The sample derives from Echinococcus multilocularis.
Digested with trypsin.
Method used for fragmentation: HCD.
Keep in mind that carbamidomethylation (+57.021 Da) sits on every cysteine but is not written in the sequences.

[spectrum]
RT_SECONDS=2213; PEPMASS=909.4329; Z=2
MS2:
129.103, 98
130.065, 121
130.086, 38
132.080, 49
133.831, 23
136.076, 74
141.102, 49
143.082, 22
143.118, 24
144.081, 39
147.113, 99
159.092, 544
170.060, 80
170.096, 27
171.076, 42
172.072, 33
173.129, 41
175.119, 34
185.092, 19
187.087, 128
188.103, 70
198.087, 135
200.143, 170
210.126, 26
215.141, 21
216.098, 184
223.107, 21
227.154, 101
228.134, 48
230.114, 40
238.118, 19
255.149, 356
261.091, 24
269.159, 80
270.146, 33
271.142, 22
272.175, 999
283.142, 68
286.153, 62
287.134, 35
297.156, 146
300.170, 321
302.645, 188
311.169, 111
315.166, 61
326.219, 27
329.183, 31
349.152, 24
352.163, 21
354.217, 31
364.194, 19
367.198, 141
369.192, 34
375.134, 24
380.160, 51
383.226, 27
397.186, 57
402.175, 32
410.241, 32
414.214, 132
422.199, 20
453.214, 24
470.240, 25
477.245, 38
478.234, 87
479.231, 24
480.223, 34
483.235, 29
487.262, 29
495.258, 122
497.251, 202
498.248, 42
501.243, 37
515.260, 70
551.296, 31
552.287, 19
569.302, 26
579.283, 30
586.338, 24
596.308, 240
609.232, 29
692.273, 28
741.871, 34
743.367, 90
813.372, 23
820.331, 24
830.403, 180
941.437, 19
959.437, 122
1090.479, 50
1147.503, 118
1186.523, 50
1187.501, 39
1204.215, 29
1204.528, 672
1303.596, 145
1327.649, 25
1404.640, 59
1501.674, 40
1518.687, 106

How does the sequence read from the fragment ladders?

The neutral mass of the precursor (m/z 909.4329, 2+) is 1816.851 Da.

In the y series, reading runs from the C-terminus and begins at water plus a proton (19.018):
y1 147.113: +128.095 = K
y3 367.198: +220.085 = a gap consistent with G + Y
y4 495.258: +128.060 = Q
y5 596.308: +101.050 = T
y6 743.367: +147.059 = F
y7 830.403: +87.036 = S
y8 959.437: +129.034 = E
y9 1090.479: +131.042 = M
y10 1147.503: +57.024 = G
y11 1204.528: +57.025 = G
y12 1303.596: +99.068 = V
y13 1404.640: +101.044 = T
y14 1518.687: +114.047 = N
Subtract the last y ion from the whole peptide (MH+): 299.17 = a gap consistent with L/I + W

The b series is read from the N-terminus and starts from a proton (1.007):
b2 300.170: +299.163 = a gap consistent with L/I + W
b3 414.214: +114.044 = N
b4 515.260: +101.046 = T

The steps fix (299.163 Da)NTVGGMESFTQ(220.085 Da)K, where a mass stands for residues that they leave open.

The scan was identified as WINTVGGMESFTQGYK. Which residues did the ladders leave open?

WI accounts for the 299.163 gap (calc. 299.163).
GY accounts for the 220.085 gap (calc. 220.085).
The whole peptide comes to 1816.845 Da, against 1816.851 measured.

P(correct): 99%
Assigned peaks:
129.103,y1-18
130.086,y1-17
136.076,imm Y
147.113,y1
159.092,imm W
188.103,internal NT-28
198.087,internal NT-18
216.098,internal NT
228.134,internal IN
230.114,internal TQ
261.091,internal ME
272.175,a2
287.134,internal TQG
297.156,internal NTV-18
300.170,b2
311.169,internal INT-18
315.166,internal NTV
329.183,internal INT
349.152,internal QGY
367.198,y3
375.134,internal GGME
397.186,b3-17
414.214,b3
477.245,y4-18
478.234,y4-17
480.223,y8(2+)
487.262,a4
495.258,y4
497.251,b4-18
515.260,b4
579.283,y5-17
596.308,y5
743.367,y6
813.372,y7-17
830.403,y7
941.437,y8-18
959.437,y8
1090.479,y9
1147.503,y10
1186.523,y11-18
1187.501,y11-17
1204.528,y11
1303.596,y12
1404.640,y13
1501.674,y14-17
1518.687,y14